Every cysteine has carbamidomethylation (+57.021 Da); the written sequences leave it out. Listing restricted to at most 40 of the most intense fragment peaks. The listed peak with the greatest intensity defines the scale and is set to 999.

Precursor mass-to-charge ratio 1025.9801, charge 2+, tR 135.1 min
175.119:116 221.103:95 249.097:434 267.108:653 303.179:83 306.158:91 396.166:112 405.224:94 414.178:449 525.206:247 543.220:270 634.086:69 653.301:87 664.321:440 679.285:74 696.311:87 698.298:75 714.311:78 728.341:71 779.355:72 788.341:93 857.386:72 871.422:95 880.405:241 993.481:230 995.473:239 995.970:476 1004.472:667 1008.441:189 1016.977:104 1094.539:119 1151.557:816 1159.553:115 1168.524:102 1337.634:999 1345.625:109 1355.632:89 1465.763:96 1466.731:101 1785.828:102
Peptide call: EHFEK[Carbamyl]WGTLTDCVVMR
Posterior probability: 99%
Mods: carbamylation on K5 | Elemental formula: C89H135N25O27S2 | Bond coverage: 13 of 15 | Species: Homo sapiens
Fragment matches: 175.119 (y1); 306.158 (y2); 405.224 (y3); 664.321 (y5); 779.355 (y6); 880.405 (y7); 993.481 (y8); 1094.539 (y9); 1151.557 (y10); 1337.634 (y11); 267.108 (b2); 414.178 (b3); 543.220 (b4); 714.311 (b5); 249.097 (b2-H2O); 396.166 (b3-H2O); 525.206 (b4-H2O); 696.311 (b5-H2O); 1016.977 (prec-H2O++)

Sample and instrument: The biological source of the sample is Homo sapiens. Conditions of this sample: strain: LoVo. Peptides were produced with trypsin as the protease. These are HCD spectra.